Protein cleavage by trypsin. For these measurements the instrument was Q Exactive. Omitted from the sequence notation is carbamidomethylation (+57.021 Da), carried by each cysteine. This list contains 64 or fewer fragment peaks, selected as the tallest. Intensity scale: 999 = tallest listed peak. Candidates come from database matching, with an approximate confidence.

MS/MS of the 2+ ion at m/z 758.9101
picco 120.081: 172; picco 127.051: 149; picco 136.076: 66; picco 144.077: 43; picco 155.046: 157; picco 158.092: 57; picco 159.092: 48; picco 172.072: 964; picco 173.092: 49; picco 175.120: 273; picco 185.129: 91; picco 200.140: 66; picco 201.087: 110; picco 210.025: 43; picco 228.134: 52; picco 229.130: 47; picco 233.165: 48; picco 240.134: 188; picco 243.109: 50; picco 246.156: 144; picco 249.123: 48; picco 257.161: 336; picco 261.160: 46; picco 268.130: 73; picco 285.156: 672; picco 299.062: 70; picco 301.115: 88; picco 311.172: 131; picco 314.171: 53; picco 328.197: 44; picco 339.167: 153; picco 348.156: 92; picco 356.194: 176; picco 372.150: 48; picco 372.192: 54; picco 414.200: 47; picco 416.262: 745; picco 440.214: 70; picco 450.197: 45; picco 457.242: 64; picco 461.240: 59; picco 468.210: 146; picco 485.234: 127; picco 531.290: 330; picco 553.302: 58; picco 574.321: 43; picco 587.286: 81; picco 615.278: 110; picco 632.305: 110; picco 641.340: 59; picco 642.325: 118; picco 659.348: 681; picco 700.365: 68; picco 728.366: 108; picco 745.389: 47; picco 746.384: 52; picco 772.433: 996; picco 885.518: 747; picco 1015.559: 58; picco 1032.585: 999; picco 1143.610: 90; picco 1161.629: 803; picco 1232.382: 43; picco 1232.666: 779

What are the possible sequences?
GNIAEFLLQDGLAR
ID confidence: confident

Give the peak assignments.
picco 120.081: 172 imm. F; picco 127.051: 149 none; picco 136.076: 66 none; picco 144.077: 43 a2; picco 155.046: 157 b2-NH3; picco 158.092: 57 y1-NH3; picco 159.092: 48 none; picco 172.072: 964 b2; picco 173.092: 49 internal AE-CO; picco 175.120: 273 y1; picco 185.129: 91 internal IA; picco 200.140: 66 internal NI-CO; picco 201.087: 110 internal AE; picco 210.025: 43 none; picco 228.134: 52 internal NI; picco 229.130: 47 y2-NH3; picco 233.165: 48 internal FL-CO; picco 240.134: 188 none; picco 243.109: 50 none; picco 246.156: 144 y2; picco 249.123: 48 none; picco 257.161: 336 a3; picco 261.160: 46 internal FL; picco 268.130: 73 b3-NH3; picco 285.156: 672 b3; picco 299.062: 70 none; picco 301.115: 88 internal QDG; picco 311.172: 131 none; picco 314.171: 53 internal IAE; picco 328.197: 44 a4; picco 339.167: 153 b4-NH3; picco 348.156: 92 internal AEF; picco 356.194: 176 b4; picco 372.150: 48 none; picco 372.192: 54 none; picco 414.200: 47 internal LQDG; picco 416.262: 745 y4; picco 440.214: 70 none; picco 450.197: 45 none; picco 457.242: 64 a5; picco 461.240: 59 internal IAEF; picco 468.210: 146 b5-NH3; picco 485.234: 127 b5; picco 531.290: 330 y5; picco 553.302: 58 none; picco 574.321: 43 none; picco 587.286: 81 none; picco 615.278: 110 b6-NH3; picco 632.305: 110 b6; picco 641.340: 59 y6-H2O; picco 642.325: 118 y6-NH3; picco 659.348: 681 y6; picco 700.365: 68 none; picco 728.366: 108 b7-NH3; picco 745.389: 47 b7; picco 746.384: 52 none; picco 772.433: 996 y7; picco 885.518: 747 y8; picco 1015.559: 58 y9-NH3; picco 1032.585: 999 y9; picco 1143.610: 90 y10-H2O; picco 1161.629: 803 y10; picco 1232.382: 43 none; picco 1232.666: 779 y11

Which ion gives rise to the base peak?
m/z 1032.585 is labelled y9, which refers to the last 9 residues (FLLQDGLAR), charge 1+.

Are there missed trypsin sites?
Missed sites: 0.

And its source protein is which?
Probable endonuclease LCL3 (FUG_LOCUS55325, A0A2H3G8M2, Gibberella zeae), residues 261 to 274.